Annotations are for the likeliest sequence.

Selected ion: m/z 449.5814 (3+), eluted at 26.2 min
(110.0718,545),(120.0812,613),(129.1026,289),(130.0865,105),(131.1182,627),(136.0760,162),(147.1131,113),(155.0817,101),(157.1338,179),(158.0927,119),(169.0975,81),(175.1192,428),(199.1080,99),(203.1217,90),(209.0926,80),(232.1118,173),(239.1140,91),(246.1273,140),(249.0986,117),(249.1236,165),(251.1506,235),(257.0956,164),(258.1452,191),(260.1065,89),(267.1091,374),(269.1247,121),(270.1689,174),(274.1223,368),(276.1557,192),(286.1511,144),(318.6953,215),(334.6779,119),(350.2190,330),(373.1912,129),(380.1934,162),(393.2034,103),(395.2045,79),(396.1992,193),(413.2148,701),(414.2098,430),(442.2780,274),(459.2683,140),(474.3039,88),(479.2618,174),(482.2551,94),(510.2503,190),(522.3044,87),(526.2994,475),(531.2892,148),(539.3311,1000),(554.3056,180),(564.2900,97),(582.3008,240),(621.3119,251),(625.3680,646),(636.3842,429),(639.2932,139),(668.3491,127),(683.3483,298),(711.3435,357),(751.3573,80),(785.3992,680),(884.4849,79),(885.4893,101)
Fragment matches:
* 158.0927 = y1-NH3
* 175.1192 = y1
* 269.1247 = b2-NH3
* 270.1689 = y5^2
* 286.1511 = b2
* 318.6953 = y6^2
* 396.1992 = b3-H2O
* 414.2098 = b3
* 442.2780 = y4
* 522.3044 = y5-NH3
* 531.2892 = y10^2
* 539.3311 = y5
* 554.3056 = a5
* 564.2900 = b5-H2O
* 582.3008 = b5
* 636.3842 = y6
* 683.3483 = a6
* 711.3435 = b6
Rank 1: ERQPAEPPGPLR - 0.90
PTMs: none; Precursor error: +9.0 ppm; Explained intensity: 32%; From protein: Tensin-1 (Tns1, E9Q0S6); Residues: 1038-1049; Observed mass: 1345.722 Da; Residues whose order the peaks leave open: E1-R2, P4-A5, G9-L11

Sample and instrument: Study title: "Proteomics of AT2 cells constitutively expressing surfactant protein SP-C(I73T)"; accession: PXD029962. organism=Mus musculus. Recorded for this sample: strain: C57BL/6J; material: isolated lung alveolar type 2 cells; genotype: Sftpc I73T knock-in (I73T/CreERT). The proteins were cleaved with trypsin. Spectra were acquired by HCD fragmentation; the instrument was Q Exactive HF.